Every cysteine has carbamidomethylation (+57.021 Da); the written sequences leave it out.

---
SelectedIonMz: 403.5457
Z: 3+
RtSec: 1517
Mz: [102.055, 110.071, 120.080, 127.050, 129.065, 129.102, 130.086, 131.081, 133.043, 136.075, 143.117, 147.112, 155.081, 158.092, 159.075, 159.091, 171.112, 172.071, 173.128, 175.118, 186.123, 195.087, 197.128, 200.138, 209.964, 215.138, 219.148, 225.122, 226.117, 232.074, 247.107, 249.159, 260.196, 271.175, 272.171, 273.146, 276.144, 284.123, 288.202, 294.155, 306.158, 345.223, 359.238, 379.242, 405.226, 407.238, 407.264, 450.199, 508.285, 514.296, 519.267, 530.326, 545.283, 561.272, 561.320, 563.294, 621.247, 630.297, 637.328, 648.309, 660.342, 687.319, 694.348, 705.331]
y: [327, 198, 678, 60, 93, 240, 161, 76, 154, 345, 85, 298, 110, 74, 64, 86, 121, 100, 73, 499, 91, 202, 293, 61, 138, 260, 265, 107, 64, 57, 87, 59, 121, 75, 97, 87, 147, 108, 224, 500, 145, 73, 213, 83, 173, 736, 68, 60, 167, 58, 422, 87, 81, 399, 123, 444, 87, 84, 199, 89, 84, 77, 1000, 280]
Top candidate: HGVLPGECALR (99%)
PTMs: only the fixed ones | Mass error: +1.7 ppm | Matched intensity: 37% | Bonds covered: 9 of 10 | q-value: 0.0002 | Source protein: Betaine--homocysteine S-methyltransferase 1-like (LOC116295943, A0A6P8HTN5) | Precursor neutral mass: 1207.615 Da | Order taken from the database: H1-G2
Explained peaks: 102.055 Imm-E | 110.071 Imm-H | 133.043 Imm-C(cam) | 158.092 y(1)-NH3 | 175.118 y(1) | 195.087 b(2) | 271.175 y(2)-NH3 | 276.144 b(3)-H2O | 284.123 internal PGE | 288.202 y(2) | 294.155 b(3) | 359.238 y(3) | 379.242 a(4) | 407.238 b(4) | 519.267 y(4) | 630.297 y(5)-H2O | 648.309 y(5) | 687.319 y(6)-H2O | 705.331 y(6)

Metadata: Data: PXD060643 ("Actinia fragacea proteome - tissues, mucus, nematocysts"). The sample was prepared from Actinia fragacea. Recorded for this sample: extract: SDT buffer protein extract, trypsin digest. Digest: trypsin. MS/MS acquired on Q Exactive HF.